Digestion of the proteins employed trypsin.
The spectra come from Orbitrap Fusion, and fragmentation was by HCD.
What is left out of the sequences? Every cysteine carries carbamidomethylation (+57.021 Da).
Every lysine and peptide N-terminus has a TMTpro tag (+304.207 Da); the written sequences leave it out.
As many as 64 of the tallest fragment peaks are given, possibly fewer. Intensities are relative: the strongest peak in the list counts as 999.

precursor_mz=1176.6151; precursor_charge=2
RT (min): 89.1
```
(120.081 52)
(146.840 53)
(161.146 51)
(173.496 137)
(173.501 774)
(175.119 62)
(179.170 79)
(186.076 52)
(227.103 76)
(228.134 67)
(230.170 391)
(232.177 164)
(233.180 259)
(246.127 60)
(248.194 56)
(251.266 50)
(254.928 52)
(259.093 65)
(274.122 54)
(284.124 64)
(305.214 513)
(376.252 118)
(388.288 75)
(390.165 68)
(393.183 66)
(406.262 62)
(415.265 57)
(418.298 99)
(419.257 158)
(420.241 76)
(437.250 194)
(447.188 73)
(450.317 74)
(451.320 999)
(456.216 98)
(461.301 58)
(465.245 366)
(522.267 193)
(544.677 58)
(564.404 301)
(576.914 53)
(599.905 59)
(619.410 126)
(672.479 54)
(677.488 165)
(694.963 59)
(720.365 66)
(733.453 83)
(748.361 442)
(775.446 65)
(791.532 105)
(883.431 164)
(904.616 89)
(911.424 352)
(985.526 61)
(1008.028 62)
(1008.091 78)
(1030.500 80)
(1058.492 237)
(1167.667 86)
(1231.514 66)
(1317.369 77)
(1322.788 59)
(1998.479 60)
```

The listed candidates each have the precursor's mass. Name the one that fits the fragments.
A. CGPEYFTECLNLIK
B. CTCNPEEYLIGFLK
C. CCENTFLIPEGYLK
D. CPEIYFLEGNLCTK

A
Tally of matched b and y ions: 10 for A, 3 for B, 3 for C and 2 for D.

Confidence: 0.99
Peak assignments:
y1	451.32
y2	564.40
y3	677.49
y4	791.53
y5	904.62
b1	465.25
b2	522.27
b4	748.36
b5	911.42
b6	1058.49
a1	437.25
a4	720.37
a5	883.43
a6	1030.50
int(GPE)	284.12
int(PEY)	390.17
int(GPEY)	447.19
immonium F	120.08
cleaved tag	305.21